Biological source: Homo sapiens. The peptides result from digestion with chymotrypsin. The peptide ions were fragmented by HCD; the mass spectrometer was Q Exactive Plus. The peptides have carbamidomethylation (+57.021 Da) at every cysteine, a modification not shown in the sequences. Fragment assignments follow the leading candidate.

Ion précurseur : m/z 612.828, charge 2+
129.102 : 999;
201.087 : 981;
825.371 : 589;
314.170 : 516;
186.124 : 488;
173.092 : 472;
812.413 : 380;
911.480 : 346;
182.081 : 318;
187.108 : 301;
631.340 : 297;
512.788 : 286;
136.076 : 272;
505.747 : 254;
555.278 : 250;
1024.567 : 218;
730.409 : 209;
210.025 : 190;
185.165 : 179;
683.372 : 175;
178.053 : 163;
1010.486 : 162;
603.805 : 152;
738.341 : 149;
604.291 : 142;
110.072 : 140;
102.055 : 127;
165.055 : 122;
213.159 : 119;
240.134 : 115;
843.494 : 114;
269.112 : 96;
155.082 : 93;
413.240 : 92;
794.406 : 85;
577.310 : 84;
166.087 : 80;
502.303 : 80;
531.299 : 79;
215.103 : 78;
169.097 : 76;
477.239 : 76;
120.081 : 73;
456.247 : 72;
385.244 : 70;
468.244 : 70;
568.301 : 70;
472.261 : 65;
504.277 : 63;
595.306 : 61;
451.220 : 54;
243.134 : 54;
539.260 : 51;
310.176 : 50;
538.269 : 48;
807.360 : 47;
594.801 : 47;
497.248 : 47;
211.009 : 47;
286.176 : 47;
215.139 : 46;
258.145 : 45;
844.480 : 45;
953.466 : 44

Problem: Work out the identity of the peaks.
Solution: y1 +Y (182.081), y2 +K (310.176), y4 +TG (468.244), y5 +S (555.278), y6 +K (683.372), y7 +E (812.413), y8 +V (911.480), y8++ (456.247), y9 +L (1024.567), y9++ (512.788), y10++ +E (577.310), b2 +AE (201.087), b3 +L (314.170), b4 +V (413.240), y4-NH3 (451.220), y7-H2O (794.406), y9-NH3++ (504.277), y10-H2O++ (568.301), a2 (173.092), a3 (286.176), a4 (385.244), int(LV-CO) (185.165), int(GK) (186.124), int(LV) (213.159), int(EL-CO) (215.139), int(EK-H2O) (240.134), int(EL) (243.134), int(EK) (258.145), Imm-E (102.055), Imm-Y (136.076)

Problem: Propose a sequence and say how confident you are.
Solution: AELVEKSTGKY
How sure: 0.99

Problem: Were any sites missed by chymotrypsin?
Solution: 1, namely after L3.

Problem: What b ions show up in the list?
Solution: b2, b3 and b4.

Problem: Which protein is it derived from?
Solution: TBC1 domain family member 9B (TBC1D9B, Q66K14), residues 536 to 546.